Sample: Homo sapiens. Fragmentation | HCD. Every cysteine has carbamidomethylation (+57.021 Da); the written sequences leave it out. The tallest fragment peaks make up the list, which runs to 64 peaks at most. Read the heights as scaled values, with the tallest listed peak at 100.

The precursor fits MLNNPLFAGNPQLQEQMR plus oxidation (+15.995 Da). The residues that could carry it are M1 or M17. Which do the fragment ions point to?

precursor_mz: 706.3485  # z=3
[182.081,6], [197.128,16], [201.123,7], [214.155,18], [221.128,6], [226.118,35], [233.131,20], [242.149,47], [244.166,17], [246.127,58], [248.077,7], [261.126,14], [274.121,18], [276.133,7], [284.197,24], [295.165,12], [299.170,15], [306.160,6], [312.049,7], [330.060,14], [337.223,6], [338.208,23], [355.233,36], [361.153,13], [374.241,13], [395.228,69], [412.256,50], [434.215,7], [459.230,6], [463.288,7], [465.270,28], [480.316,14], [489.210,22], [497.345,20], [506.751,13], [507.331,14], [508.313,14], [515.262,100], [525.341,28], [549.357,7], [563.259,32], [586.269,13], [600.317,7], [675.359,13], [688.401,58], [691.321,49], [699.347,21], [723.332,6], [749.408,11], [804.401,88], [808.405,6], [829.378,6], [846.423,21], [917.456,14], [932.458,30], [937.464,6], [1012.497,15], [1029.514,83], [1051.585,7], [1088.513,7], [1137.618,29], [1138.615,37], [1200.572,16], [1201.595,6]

The modified site is M1, giving M[Oxidation]LNNPLFAGNPQLQEQMR. Checked against y(8)++ at 515.262, y(6)+ at 804.401 and y(8)+ at 1029.514: M1 fits, no fit for M17.

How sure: 99%
Peak assignments: b(2)-CH4SO+ (197.128), int. QL-CO (214.155), int. PQ (226.118), a(2)+ (233.131), int. QL (242.149), b(2)+ (261.126), int. FAG (276.133), y(2)+ (306.160), y(3)+ (434.215), b(4)+ (489.210), y(8)-NH3++ (506.751), y(8)++ (515.262), y(4)+ (563.259), b(5)+ (586.269), int. PLFAGN (600.317), y(5)+ (691.321), b(6)+ (699.347), y(6)+ (804.401), b(7)-NH3+ (829.378), b(7)+ (846.423), b(8)+ (917.456), y(7)+ (932.458), y(8)-NH3+ (1012.497), y(8)+ (1029.514), b(10)+ (1088.513), y(10)+ (1200.572)